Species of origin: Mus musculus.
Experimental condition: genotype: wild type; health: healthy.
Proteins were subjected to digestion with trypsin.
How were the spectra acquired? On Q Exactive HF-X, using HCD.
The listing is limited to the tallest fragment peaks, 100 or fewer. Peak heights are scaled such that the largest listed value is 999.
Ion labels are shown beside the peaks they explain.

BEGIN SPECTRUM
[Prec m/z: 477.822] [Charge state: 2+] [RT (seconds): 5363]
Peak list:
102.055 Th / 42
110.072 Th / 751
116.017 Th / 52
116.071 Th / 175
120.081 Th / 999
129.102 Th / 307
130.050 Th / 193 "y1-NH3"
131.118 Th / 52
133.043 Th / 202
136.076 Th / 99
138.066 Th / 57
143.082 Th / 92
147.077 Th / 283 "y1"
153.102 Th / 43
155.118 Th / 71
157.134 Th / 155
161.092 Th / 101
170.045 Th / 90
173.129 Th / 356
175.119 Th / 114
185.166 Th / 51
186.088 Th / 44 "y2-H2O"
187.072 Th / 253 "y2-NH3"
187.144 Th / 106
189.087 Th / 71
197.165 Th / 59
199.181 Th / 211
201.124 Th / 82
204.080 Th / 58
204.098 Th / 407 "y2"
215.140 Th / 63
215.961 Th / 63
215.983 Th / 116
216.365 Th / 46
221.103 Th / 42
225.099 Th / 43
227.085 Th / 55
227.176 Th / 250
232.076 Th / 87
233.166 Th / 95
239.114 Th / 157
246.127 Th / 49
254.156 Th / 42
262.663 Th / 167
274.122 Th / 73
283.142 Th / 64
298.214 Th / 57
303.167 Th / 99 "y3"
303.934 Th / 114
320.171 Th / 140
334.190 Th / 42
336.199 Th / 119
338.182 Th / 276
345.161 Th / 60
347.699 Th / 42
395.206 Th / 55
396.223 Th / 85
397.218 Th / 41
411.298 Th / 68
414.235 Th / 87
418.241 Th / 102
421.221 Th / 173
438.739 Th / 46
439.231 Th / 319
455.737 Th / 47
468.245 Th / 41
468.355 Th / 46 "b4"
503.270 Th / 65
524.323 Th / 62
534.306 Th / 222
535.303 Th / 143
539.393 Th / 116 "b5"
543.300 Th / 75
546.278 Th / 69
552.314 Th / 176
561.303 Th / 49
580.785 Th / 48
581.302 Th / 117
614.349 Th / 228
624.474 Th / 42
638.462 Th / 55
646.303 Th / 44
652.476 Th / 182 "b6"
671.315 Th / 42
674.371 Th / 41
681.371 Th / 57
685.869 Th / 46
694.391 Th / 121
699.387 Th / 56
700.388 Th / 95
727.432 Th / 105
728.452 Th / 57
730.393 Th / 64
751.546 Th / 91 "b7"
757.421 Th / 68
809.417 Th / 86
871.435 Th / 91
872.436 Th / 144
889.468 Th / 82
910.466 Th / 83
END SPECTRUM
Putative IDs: {"KLLLAIVGQ": "very likely"}
Modified residues: none | Chemical formula: C45H83N11O11 | Theoretical neutral mass: 953.6274 Da | Matched intensity: 14% | Bonds covered: 5 of 8 | Protein's organism: Mus musculus | Observed mass: 953.629 Da | Residues whose order the peaks leave open: K1-L4